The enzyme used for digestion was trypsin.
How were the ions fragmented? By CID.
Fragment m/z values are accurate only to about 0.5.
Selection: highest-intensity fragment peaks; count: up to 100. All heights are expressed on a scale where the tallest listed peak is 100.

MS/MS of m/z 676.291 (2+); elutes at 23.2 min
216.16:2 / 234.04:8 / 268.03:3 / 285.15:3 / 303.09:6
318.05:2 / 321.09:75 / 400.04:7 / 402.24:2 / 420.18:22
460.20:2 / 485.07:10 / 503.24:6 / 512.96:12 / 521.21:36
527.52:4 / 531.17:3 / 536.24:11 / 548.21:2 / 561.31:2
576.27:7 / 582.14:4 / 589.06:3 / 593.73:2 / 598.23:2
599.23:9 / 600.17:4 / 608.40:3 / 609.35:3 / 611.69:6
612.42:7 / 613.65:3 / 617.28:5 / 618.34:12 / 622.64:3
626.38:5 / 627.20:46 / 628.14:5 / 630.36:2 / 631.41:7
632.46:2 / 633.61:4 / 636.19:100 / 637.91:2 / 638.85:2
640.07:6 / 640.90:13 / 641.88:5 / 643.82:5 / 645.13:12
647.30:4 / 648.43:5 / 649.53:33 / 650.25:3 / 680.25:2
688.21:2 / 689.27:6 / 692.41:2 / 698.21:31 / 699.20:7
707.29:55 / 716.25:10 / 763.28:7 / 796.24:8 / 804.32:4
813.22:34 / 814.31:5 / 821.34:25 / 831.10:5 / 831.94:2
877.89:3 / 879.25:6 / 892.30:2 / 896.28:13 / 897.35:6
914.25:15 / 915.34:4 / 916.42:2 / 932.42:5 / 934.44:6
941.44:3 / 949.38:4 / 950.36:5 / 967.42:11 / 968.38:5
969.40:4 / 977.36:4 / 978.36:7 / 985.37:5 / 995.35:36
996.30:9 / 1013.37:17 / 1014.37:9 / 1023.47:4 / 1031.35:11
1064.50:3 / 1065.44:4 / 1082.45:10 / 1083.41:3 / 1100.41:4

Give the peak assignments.
234.04 = y2+ +SK | 321.09 = y3+ +S | 420.18 = y4+ +V | 521.21 = y5+ +T | 636.19 = y6+ +D | 707.29 = y7+ +A | 821.34 = y8+ +N | 934.44 = y9+ +L | 536.24 = y10++ +H | 531.17 = b4+ | 645.13 = b5+ +N | 716.25 = b6+ +A | 932.42 = b8+ +DT | 1031.35 = b9+ +V | 216.16 = y2-H2O+ | 303.09 = y3-H2O+ | 402.24 = y4-H2O+ | 618.34 = y6-H2O+ | 689.27 = y7-H2O+ | 804.32 = y8-NH3+ | 400.04 = b3-H2O+ | 627.20 = b5-H2O+ | 698.21 = b6-H2O+ | 813.22 = b7-H2O+ | 914.25 = b8-H2O+ | 1013.37 = b9-H2O+ | 1100.41 = b10-H2O+ | 688.21 = a6+ | 814.31 = b7-H2O+ M+1 | 1014.37 = b9-H2O+ M+1

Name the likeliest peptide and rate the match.
EC[Trioxidation]HLNADTVSSK
Conf.: 0.90

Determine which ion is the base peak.
At m/z 636.19: y6+, corresponding to the last 6 residues (DTVSSK), charge 1+.

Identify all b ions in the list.
b4, b5, b6, b8 and b9.

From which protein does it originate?
AP-2 complex subunit beta (Ap2b1, Q9DBG3, Mus musculus), residues 856 to 867 (shared; other genes: 1).